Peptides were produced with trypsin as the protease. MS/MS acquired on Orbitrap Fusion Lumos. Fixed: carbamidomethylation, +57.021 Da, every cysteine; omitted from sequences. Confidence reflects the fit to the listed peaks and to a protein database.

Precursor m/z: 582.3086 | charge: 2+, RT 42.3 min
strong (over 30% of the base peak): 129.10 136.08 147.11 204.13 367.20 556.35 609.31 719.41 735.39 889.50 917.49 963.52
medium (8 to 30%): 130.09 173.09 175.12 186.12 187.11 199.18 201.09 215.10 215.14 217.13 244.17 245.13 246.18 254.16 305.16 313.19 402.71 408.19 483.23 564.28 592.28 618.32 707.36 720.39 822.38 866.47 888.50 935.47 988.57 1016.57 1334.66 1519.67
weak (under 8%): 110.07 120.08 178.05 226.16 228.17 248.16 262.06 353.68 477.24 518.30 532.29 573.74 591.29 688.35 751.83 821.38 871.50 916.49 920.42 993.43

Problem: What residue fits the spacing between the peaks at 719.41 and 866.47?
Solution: A residue mass of 147.07, that of phenylalanine (F), matches the observed gap of 147.06.

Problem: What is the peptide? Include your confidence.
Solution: AEPFYPSKPK
Conf.: 99%

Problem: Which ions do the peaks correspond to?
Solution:
y(1) 147.11
y(2) 244.17
y(5) 556.35
y(6) 719.41
y(7) 866.47
y(8) 963.52
b(2) 201.09
y(1)-H2O 129.10
y(1)-NH3 130.09
y(2)-H2O 226.16
a(2) 173.09
int. PSK 313.19
int. PFY 408.19
immonium F 120.08
immonium Y 136.08